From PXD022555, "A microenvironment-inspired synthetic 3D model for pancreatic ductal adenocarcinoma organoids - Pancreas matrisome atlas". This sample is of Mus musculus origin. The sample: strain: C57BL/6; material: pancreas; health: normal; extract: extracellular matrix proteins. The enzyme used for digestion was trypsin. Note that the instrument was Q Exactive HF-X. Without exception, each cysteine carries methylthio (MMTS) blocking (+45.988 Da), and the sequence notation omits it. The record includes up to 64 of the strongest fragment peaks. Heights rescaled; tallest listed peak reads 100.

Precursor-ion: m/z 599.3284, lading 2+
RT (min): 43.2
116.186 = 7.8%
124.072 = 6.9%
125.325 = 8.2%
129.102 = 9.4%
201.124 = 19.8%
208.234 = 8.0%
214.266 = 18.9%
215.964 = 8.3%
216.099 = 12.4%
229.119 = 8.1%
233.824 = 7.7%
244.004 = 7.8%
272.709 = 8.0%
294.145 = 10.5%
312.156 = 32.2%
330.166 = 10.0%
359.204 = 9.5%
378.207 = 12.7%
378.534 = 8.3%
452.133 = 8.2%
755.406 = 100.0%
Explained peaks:
201.12,a2
229.12,b2
312.16,b3-H2O
330.17,b3
359.20,y3
378.21,y7 2+
755.41,y7
Top hit: EVTIPGLEPSR (probable)
PTMs: none | Formula: C52H88N14O18 | Calculated mass: 1196.6401 Da | Intensity explained: 60% | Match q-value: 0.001 | Observed mass: 1196.642 Da | Residues the ladder does not order: E1-V2, P5-E8, P9-R11